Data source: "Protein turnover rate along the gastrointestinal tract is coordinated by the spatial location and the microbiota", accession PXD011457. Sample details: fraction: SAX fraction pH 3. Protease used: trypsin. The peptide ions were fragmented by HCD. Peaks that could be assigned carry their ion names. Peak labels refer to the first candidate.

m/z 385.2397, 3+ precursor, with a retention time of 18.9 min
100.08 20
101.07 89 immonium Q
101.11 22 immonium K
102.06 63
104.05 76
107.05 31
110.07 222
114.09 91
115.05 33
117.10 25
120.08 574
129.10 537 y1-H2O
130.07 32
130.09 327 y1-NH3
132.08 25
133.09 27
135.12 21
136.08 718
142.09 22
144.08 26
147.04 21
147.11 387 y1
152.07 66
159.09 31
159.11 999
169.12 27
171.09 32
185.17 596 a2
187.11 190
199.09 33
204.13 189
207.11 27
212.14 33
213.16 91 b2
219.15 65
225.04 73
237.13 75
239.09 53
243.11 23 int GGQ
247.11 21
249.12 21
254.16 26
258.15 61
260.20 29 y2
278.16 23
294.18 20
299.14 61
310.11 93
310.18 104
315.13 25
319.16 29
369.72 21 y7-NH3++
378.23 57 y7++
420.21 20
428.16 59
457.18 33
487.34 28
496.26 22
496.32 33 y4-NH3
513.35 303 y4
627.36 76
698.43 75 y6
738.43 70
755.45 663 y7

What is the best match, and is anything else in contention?
LVSVGGQPRIK (very strong)